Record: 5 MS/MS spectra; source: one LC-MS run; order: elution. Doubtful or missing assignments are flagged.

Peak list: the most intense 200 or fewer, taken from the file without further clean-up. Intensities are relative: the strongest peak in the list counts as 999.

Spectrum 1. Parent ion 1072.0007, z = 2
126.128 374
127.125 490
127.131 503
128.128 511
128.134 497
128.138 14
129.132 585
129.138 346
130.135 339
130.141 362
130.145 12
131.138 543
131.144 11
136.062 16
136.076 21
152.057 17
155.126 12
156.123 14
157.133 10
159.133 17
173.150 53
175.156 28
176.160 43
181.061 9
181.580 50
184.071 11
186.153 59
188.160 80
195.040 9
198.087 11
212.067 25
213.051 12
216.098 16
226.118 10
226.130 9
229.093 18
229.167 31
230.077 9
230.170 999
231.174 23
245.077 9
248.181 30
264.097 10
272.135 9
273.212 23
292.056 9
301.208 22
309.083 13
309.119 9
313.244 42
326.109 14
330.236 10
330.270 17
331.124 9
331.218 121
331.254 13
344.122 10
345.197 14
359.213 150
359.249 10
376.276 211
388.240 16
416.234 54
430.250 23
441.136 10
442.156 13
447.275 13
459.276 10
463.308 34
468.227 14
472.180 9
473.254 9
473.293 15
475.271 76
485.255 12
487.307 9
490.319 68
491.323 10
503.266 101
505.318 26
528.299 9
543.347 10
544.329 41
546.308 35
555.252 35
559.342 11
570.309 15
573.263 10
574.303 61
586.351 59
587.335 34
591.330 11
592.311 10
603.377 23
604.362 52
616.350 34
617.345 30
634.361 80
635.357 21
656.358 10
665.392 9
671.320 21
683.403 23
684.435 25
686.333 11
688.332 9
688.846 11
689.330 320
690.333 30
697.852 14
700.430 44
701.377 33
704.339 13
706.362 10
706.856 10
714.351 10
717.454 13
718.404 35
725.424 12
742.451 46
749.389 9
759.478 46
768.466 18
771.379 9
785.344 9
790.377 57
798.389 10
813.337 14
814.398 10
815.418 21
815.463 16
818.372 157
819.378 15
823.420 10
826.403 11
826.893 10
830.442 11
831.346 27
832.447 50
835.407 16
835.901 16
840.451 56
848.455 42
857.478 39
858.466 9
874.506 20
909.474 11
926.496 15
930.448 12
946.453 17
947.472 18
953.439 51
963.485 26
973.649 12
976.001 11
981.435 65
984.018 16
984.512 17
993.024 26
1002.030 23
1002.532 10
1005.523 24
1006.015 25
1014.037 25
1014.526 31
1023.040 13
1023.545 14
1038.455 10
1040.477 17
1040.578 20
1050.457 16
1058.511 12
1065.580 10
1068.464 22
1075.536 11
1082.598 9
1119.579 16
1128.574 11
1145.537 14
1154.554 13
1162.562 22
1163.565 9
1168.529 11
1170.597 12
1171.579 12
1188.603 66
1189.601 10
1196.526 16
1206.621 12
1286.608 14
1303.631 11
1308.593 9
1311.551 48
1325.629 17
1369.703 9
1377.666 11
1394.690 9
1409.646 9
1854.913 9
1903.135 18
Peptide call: [TMT6plex]-EGSADEYSQDNNNNK[TMT6plex]
Posterior probability: 99%
Modified residues: a TMT 6/10/11-plex tag on the N-terminus and a TMT 6/10/11-plex tag on K15 | Molecular formula: C81[13C]8H137N23[15N]2O36 | Theoretical neutral mass: 2141.9867 Da | Taxon: Plasmodium falciparum
Interpreted peaks: 126.128 = tag reporter, 127.125 = tag reporter, 127.131 = tag reporter, 128.128 = tag reporter, 128.134 = tag reporter, 128.138 = tag reporter, 129.132 = tag reporter, 129.138 = tag reporter, 130.135 = tag reporter, 130.141 = tag reporter, 130.145 = tag reporter, 131.138 = tag reporter, 131.144 = tag reporter, 136.076 = imm. Y, 198.087 = internal GSA-H2O, 216.098 = internal GSA, 230.170 = intact tag, 231.174 = intact tag iso1, 331.124 = internal SQD, 331.218 = a1, 344.122 = internal DNN, 359.213 = b1, 359.249 = y1-NH3, 376.276 = y1, 388.240 = a2, 416.234 = b2, 472.180 = internal QDNN, 473.293 = y2-NH3, 475.271 = a3, 485.255 = b3-H2O, 490.319 = y2, 491.323 = y2 iso1, 503.266 = b3, 546.308 = a4, 574.303 = b4, 586.351 = y3-H2O, 587.335 = y3-NH3, 604.362 = y3, 671.320 = b5-H2O, 689.330 = b5, 690.333 = b5 iso1, 701.377 = y4-NH3, 718.404 = y4, 790.377 = a6, 815.418 = y5-NH3, 818.372 = b6, 819.378 = b6 iso1, 832.447 = y5, 930.448 = y6-NH3, 947.472 = y6, 953.439 = a7, 981.435 = b7, 1040.477 = a8, 1050.457 = b8-H2O, 1058.511 = y7-NH3, 1068.464 = b8, 1075.536 = y7, 1145.537 = y8-NH3, 1162.562 = y8, 1163.565 = y8 iso1, 1168.529 = a9, 1196.526 = b9, 1308.593 = y9-NH3, 1311.551 = b10, 1325.629 = y9

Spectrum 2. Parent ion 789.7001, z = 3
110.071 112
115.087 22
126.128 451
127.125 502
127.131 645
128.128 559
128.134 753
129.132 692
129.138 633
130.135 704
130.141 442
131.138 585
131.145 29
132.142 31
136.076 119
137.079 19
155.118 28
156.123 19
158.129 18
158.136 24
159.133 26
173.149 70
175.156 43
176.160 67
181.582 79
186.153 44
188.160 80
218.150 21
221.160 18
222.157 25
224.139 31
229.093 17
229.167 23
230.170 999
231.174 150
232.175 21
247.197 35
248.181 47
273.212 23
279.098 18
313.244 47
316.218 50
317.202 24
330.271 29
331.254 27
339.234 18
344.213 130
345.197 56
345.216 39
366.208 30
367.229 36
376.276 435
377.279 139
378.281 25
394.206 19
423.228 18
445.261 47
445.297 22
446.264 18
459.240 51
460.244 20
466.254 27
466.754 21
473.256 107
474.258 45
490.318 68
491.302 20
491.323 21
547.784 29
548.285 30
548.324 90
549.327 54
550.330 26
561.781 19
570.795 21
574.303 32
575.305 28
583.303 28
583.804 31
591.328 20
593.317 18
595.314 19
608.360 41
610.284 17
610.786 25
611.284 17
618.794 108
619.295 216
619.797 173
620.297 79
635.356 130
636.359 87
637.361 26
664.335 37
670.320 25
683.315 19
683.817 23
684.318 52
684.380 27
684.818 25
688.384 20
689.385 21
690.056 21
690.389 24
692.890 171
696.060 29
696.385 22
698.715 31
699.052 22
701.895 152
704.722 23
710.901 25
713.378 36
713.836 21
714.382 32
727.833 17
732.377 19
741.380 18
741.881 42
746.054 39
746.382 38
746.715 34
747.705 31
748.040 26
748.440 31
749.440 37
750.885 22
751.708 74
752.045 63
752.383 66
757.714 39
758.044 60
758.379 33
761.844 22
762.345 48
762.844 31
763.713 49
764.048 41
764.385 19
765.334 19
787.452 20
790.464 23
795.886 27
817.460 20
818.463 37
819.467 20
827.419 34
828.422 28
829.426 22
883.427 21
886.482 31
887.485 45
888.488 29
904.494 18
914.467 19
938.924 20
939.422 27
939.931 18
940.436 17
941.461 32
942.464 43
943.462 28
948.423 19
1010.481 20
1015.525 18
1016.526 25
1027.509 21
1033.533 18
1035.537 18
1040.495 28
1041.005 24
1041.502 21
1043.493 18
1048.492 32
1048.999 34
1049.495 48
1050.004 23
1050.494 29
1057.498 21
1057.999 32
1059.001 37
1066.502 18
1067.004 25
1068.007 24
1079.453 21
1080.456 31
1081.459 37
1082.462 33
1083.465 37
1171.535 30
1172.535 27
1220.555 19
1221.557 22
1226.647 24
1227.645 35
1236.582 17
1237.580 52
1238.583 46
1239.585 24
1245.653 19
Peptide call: [TMT6plex]-NETRNNYDES[Phospho]SLSGDK[TMT6plex]
Posterior probability: 50%
Competing matches: [TMT6plex]-NETRNNYDESS[Phospho]LSGDK[TMT6plex], probability 40%; [TMT6plex]-NETRNNY[Phospho]DESSLSGDK[TMT6plex], probability 10%
Same sequence; the site is what is uncertain.
Taxon: Plasmodium falciparum
Interpreted peaks, taking the likeliest candidate: 126.128 = tag reporter, 127.125 = tag reporter, 127.131 = tag reporter, 128.128 = tag reporter, 128.134 = tag reporter, 129.132 = tag reporter, 129.138 = tag reporter, 130.135 = tag reporter, 130.141 = tag reporter, 131.138 = tag reporter, 131.145 = tag reporter, 132.142 = tag reporter iso1, 136.076 = imm. Y, 137.079 = imm. Y iso1, 230.170 = intact tag, 231.174 = intact tag iso1, 232.175 = intact tag iso2, 316.218 = a1, 344.213 = b1, 345.216 = b1 iso1, 366.208 = y5-NH3 2+, 376.276 = y1, 377.279 = y1 iso1, 378.281 = y1 iso2, 445.261 = a2, 446.264 = a2 iso1, 473.256 = b2, 474.258 = b2 iso1, 491.302 = y2, 548.324 = y3, 549.327 = y3 iso1, 550.330 = y3 iso2, 574.303 = b3, 610.284 = b8-NH3 2+, 610.786 = b8-NH3 2+ iso1, 611.284 = b8-NH3 2+ iso2, 618.794 = b8 2+, 635.356 = y4, 636.359 = y4 iso1, 637.361 = y4 iso2, 683.315 = b9 2+, 683.817 = b9 2+ iso1, 713.378 = b4-NH3, 714.382 = b4-NH3 iso1, 748.440 = y5, 817.460 = y6-H2O, 827.419 = b5-NH3, 828.422 = b5-NH3 iso1, 829.426 = b5-NH3 iso2, 904.494 = y7-H3PO4, 938.924 = y14-H2O 2+, 939.422 = y14-H2O 2+ iso1, 939.931 = y14-H2O 2+ iso2, 940.436 = y14-H2O 2+ iso3, 941.461 = b6-NH3, 1033.533 = y8-H3PO4, 1236.582 = b8

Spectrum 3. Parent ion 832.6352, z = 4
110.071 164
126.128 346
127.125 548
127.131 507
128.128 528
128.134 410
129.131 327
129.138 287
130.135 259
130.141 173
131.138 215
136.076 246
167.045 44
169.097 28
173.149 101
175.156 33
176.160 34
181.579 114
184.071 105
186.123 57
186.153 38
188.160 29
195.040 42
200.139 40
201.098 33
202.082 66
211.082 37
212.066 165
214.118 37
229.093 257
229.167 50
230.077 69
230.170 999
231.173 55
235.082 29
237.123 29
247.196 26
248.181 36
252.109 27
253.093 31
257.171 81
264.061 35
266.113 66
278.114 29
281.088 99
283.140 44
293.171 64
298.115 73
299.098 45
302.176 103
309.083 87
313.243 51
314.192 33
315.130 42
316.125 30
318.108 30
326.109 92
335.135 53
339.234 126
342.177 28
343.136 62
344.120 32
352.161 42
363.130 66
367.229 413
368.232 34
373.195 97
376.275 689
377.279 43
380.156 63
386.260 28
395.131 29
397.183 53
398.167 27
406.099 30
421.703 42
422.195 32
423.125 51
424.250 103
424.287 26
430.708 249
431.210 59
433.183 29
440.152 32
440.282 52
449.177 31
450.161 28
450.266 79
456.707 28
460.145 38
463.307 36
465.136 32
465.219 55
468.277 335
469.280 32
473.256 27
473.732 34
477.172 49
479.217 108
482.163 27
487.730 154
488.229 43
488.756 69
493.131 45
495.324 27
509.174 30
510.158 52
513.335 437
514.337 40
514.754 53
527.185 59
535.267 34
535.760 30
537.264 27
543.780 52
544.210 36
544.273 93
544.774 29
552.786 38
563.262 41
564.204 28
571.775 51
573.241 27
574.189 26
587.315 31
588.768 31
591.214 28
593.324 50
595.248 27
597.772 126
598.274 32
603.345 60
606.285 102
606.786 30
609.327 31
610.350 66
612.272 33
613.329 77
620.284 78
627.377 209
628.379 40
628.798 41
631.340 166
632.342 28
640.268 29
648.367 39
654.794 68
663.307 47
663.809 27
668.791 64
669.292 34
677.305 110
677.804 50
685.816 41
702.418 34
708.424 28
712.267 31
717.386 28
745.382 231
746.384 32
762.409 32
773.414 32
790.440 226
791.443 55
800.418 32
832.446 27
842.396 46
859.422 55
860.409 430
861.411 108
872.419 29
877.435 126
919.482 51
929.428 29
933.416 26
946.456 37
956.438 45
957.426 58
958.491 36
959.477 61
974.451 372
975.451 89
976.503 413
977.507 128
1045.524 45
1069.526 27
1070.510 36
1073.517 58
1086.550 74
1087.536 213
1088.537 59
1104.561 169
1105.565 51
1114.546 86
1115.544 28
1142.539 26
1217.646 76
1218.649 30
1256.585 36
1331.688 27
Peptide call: [TMT6plex]-HTYNDNVS[Phospho]NNVSNNNNIQGEYNHK[TMT6plex]
Posterior probability: 99%
Modified residues: a TMT 6/10/11-plex tag on the N-terminus, phosphorylation on S8 and a TMT 6/10/11-plex tag on K24 | Molecular formula: C130[13C]8H210N41[15N]2O51P | Theoretical neutral mass: 3326.5108 Da | Taxon: Plasmodium falciparum
Interpreted peaks: 110.071 = imm. H, 126.128 = tag reporter, 127.125 = tag reporter, 127.131 = tag reporter, 128.128 = tag reporter, 128.134 = tag reporter, 129.131 = tag reporter, 129.138 = tag reporter, 130.135 = tag reporter, 130.141 = tag reporter, 131.138 = tag reporter, 136.076 = imm. Y, 184.071 = internal SN-H2O, 186.123 = internal NV-CO, 201.098 = internal NN-CO, 202.082 = internal SN, 214.118 = internal NV, 229.093 = internal NN, 230.077 = internal ND, 230.170 = intact tag, 231.173 = intact tag iso1, 252.109 = internal NH, 257.171 = y2 2+, 278.114 = internal YN, 298.115 = internal SNN-H2O, 314.192 = y3 2+, 315.130 = internal QGE, 316.125 = internal SNN, 339.234 = a1, 342.177 = internal NNI, 343.136 = internal NNN, 344.120 = internal NDN, 367.229 = b1, 368.232 = b1 iso1, 373.195 = b4 2+, 376.275 = y1, 377.279 = y1 iso1, 421.703 = b5-H2O 2+, 422.195 = b5-NH3 2+, 430.708 = b5 2+, 431.210 = b5 2+ iso1, 440.282 = a2, 450.266 = b2-H2O, 468.277 = b2, 469.280 = b2 iso1, 479.217 = b6-NH3 2+, 487.730 = b6 2+, 488.229 = b6 2+ iso1, 488.756 = y6 2+, 495.324 = y2-H2O, 513.335 = y2, 514.337 = y2 iso1, 537.264 = b7 2+, 543.780 = y7-H2O 2+, 544.273 = y7-NH3 2+, 544.774 = y7-NH3 2+ iso1, 552.786 = y7 2+, 571.775 = b8-H3PO4 2+, 603.345 = a3, 609.327 = y8 2+, 610.350 = y3-NH3, 613.329 = b3-H2O, 627.377 = y3, 628.379 = y3 iso1, 628.798 = b9-H3PO4 2+, 631.340 = b3, 632.342 = b3 iso1, 685.816 = b10-H3PO4 2+, 717.386 = a4, 745.382 = b4, 746.384 = b4 iso1, 773.414 = y4-NH3, 790.440 = y4, 791.443 = y4 iso1, 842.396 = b5-H2O, 860.409 = b5, 861.411 = b5 iso1, 872.419 = y13-NH3 2+, 919.482 = y5, 946.456 = a6, 956.438 = b6-H2O, 957.426 = b6-NH3, 958.491 = y6-H2O, 959.477 = y6-NH3, 974.451 = b6, 975.451 = b6 iso1, 976.503 = y6, 977.507 = y6 iso1, 1045.524 = a7, 1073.517 = b7, 1086.550 = y7-H2O, 1087.536 = y7-NH3, 1088.537 = y7-NH3 iso1, 1104.561 = y7, 1105.565 = y7 iso1, 1142.539 = b8-H3PO4, 1217.646 = y8, 1218.649 = y8 iso1, 1256.585 = b9-H3PO4, 1331.688 = y9

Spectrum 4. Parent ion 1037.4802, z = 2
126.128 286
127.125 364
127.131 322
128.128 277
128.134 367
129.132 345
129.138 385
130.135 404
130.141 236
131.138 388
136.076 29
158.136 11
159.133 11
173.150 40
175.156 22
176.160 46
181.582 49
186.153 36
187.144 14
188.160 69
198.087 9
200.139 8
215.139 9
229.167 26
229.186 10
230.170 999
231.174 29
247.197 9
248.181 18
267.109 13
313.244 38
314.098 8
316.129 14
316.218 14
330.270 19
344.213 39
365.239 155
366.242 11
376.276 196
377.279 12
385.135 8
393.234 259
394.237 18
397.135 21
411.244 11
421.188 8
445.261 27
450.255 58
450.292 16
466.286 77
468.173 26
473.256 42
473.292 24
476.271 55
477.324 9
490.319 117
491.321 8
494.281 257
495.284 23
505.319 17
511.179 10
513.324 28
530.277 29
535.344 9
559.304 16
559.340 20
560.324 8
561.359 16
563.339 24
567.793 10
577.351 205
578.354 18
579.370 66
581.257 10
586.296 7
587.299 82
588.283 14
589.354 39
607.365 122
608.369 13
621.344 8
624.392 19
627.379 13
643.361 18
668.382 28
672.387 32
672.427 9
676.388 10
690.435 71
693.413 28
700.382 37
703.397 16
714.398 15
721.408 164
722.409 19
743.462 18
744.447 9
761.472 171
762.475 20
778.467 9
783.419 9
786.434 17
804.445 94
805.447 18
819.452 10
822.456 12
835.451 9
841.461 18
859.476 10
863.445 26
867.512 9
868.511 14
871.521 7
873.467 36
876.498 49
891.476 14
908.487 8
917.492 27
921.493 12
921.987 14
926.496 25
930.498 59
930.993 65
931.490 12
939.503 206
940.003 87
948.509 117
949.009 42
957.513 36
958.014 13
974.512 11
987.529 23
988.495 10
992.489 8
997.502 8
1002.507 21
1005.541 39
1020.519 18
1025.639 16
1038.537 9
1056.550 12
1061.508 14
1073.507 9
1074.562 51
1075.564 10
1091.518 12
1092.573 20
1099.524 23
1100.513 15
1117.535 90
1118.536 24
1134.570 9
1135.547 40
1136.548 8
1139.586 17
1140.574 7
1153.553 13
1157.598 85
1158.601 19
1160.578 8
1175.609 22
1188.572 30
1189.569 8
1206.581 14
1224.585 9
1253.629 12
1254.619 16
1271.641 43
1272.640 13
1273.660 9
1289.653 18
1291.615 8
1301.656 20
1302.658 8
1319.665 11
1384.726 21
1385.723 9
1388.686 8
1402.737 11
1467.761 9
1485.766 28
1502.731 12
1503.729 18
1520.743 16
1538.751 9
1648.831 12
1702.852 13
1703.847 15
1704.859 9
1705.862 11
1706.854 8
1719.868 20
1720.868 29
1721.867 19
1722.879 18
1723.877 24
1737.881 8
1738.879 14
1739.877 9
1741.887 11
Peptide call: [TMT6plex]-YTLNT[Phospho]S[Phospho]EDALSNK[TMT6plex]
Posterior probability: 98%
Modified residues: a TMT 6/10/11-plex tag on the N-terminus, phosphorylation on T5, phosphorylation on S6 and a TMT 6/10/11-plex tag on K13 | Molecular formula: C77[13C]8H140N18[15N]2O35P2 | Theoretical neutral mass: 2072.9474 Da | Taxon: Plasmodium falciparum
Interpreted peaks: 126.128 = tag reporter, 127.125 = tag reporter, 127.131 = tag reporter, 128.128 = tag reporter, 128.134 = tag reporter, 129.132 = tag reporter, 129.138 = tag reporter, 130.135 = tag reporter, 130.141 = tag reporter, 131.138 = tag reporter, 136.076 = imm. Y, 187.144 = internal TL-CO, 215.139 = internal TL, 230.170 = intact tag, 231.174 = intact tag iso1, 365.239 = a1, 366.242 = a1 iso1, 376.276 = y1, 377.279 = y1 iso1, 393.234 = b1, 394.237 = b1 iso1, 466.286 = a2, 473.292 = y2-NH3, 476.271 = b2-H2O, 490.319 = y2, 491.321 = y2 iso1, 494.281 = b2, 495.284 = b2 iso1, 559.340 = y3-H2O, 560.324 = y3-NH3, 577.351 = y3, 578.354 = y3 iso1, 579.370 = a3, 589.354 = b3-H2O, 607.365 = b3, 608.369 = b3 iso1, 672.427 = y4-H2O, 690.435 = y4, 693.413 = a4, 703.397 = b4-H2O, 721.408 = b4, 722.409 = b4 iso1, 743.462 = y5-H2O, 744.447 = y5-NH3, 761.472 = y5, 762.475 = y5 iso1, 804.445 = b5-H3PO4, 805.447 = b5-H3PO4 iso1, 859.476 = y6-NH3, 876.498 = y6, 987.529 = y7-H2O, 988.495 = parent-H3PO4 2+, 1005.541 = y7, 1074.562 = y8-H3PO4, 1075.564 = y8-H3PO4 iso1

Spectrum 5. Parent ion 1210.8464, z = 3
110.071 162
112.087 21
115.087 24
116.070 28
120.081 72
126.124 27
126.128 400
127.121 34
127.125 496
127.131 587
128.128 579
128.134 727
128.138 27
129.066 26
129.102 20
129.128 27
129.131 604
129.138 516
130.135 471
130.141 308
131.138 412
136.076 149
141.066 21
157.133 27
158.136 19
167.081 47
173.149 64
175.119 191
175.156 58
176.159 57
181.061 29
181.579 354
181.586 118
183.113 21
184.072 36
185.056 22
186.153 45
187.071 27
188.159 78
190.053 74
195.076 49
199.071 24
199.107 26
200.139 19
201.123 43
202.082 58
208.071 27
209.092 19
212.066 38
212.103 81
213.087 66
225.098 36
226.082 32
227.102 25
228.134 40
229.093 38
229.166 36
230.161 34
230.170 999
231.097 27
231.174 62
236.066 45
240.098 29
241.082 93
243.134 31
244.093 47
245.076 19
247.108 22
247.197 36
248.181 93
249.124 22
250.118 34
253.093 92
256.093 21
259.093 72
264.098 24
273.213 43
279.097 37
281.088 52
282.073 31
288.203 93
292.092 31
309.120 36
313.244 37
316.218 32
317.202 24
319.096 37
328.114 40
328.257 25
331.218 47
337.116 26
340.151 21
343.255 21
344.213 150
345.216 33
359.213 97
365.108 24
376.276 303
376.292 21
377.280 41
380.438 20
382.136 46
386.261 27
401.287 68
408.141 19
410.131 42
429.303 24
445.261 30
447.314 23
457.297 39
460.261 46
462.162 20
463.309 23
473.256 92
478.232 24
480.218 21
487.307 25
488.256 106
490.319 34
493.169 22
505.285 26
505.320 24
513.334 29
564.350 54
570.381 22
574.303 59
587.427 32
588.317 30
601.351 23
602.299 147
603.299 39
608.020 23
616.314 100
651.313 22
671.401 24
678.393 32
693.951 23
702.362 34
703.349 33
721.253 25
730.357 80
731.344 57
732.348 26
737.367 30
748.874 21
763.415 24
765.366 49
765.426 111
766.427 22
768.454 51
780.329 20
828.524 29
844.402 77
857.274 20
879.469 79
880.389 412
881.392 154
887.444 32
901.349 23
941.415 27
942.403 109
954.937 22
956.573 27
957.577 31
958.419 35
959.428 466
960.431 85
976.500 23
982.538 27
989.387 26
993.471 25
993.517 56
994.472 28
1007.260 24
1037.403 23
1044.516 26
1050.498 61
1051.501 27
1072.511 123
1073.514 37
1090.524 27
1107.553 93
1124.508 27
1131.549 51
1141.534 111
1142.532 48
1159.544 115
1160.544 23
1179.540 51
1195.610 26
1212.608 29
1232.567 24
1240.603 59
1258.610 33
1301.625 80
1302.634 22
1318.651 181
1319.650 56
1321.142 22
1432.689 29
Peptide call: [TMT6plex]-EEQNNDLSVFS[Phospho]SNEES[Phospho]NPNNNNSNYILR
Posterior probability: 40%
Competing matches: [TMT6plex]-EEQNNDLSVFSS[Phospho]NEES[Phospho]NPNNNNSNYILR, probability 35%; [TMT6plex]-EEQNNDLSVFS[Phospho]S[Phospho]NEESNPNNNNSNYILR, probability 20%
Same sequence; the site is what is uncertain.
Taxon: Plasmodium falciparum
Interpreted peaks, taking the likeliest candidate: 112.087 = imm. R-NH3, 120.081 = imm. F, 126.124 = tag reporter, 126.128 = tag reporter, 127.121 = tag reporter, 127.125 = tag reporter, 127.131 = tag reporter, 128.128 = tag reporter, 128.134 = tag reporter, 128.138 = tag reporter, 129.128 = tag reporter, 129.131 = tag reporter, 129.138 = tag reporter, 130.135 = tag reporter, 130.141 = tag reporter, 131.138 = tag reporter, 136.076 = imm. Y, 175.119 = y1, 183.113 = internal LS-H2O, 184.072 = internal SN-H2O, 201.123 = internal LS, 202.082 = internal SN, 212.103 = internal NP, 226.082 = internal NE-H2O, 229.093 = internal NN, 230.170 = intact tag, 231.097 = internal EE-CO, 231.174 = intact tag iso1, 241.082 = internal EE-H2O, 244.093 = internal NE, 259.093 = internal EE, 288.203 = y2, 331.218 = a1, 359.213 = b1, 401.287 = y3, 460.261 = a2, 478.232 = internal SNYI, 488.256 = b2, 564.350 = y4, 588.317 = a3, 602.299 = y10-H2O 2+, 616.314 = b3, 651.313 = y11-NH3 2+, 678.393 = y5, 702.362 = a4, 730.357 = b4, 765.426 = y6, 766.427 = y6 iso1, 844.402 = b5, 879.469 = y7, 941.415 = b6-H2O, 942.403 = b6-NH3, 959.428 = b6, 960.431 = b6 iso1, 993.517 = y8, 1044.516 = a7, 1072.511 = b7, 1073.514 = b7 iso1, 1090.524 = y9-NH3, 1107.553 = y9, 1131.549 = a8, 1141.534 = b8-H2O, 1142.532 = b8-H2O iso1, 1159.544 = b8, 1160.544 = b8 iso1, 1240.603 = b9-H2O, 1258.610 = b9, 1301.625 = y11-NH3, 1302.634 = y11-NH3 iso1, 1318.651 = y11, 1319.650 = y11 iso1, 1432.689 = y12

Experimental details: Sample: Plasmodium falciparum 3D7. Experimental condition: strain: 3D7 DiCre PP7-HA:loxP; material: schizonts (saponin-lysed parasite pellet); medium: RPMI 1640 with Albumax II in human erythrocytes; extract: SMOAC phosphopeptide enrichment, basic reversed-phase fractionation; tmt channels: vehicle (DMSO) vs rapamycin-induced PP7 disruption, 5 each; fraction: fraction 4. Protease: trypsin. The instrument was Orbitrap Eclipse, and the fragmentation method was HCD.